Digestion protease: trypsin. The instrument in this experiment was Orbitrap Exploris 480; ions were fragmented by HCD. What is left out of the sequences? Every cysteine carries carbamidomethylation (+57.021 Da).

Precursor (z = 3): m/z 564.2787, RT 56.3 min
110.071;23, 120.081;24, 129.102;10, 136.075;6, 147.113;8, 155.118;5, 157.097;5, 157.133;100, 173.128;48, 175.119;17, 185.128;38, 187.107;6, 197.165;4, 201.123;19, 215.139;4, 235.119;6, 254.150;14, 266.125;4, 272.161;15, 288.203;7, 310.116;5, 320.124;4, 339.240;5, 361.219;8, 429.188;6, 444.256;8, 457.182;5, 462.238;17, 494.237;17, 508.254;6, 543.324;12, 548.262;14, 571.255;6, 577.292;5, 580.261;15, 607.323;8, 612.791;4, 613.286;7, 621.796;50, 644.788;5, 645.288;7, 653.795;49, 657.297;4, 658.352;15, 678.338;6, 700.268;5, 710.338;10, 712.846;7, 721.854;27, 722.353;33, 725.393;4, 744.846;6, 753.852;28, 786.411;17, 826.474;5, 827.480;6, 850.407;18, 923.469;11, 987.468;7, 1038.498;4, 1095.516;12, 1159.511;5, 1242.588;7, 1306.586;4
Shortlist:
1. ALSIFGDHQDVM[Oxidation]SVR (99%)
Modified residues: oxidation on M12; Molecular formula: C72H115N21O24S; Calculated monoisotopic mass: 1689.8145 Da; Explained intensity: 88%; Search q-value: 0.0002; Taxon: Dehalobacter restrictus; Measured neutral mass: 1689.814 Da; Specificity: one end was not made by the enzyme; Residues whose order the peaks leave open: A1-L2, G6-D7, S13-V14
Identified fragments: immonium H = 110.071; immonium F = 120.081; a2 = 157.133; int. LS-CO = 173.128; y1 = 175.119; b2 = 185.128; int. SV = 187.107; int. LS = 201.123; b3-H2O = 254.150; int. HQ = 266.125; b3 = 272.161; int. GDH = 310.116; int. FGD = 320.124; y3 = 361.219; y4-CH4SO = 444.256; int. FGDH = 457.182; y8-CH4SO++ = 462.238; y8++ = 494.237; y4 = 508.254; y5-CH4SO = 543.324; y10-CH4SO++ = 548.262; y10-H2O++ = 571.255; y10++ = 580.261; y5 = 607.323; y11-CH4SO++ = 621.796; y11-H2O++ = 644.788; y11-NH3++ = 645.288; y11++ = 653.795; b12-NH3++ = 657.297; y6-CH4SO = 658.352; y12-CH4SO++ = 678.338; y12++ = 710.338; y13-CH4SO++ = 721.854; y6 = 722.353; y13-H2O++ = 744.846; y13++ = 753.852; y7-CH4SO = 786.411; y7 = 850.407; y8-CH4SO = 923.469; y8 = 987.468; y9-CH4SO = 1038.498; y10-CH4SO = 1095.516; y10 = 1159.511; y11-CH4SO = 1242.588; y11 = 1306.586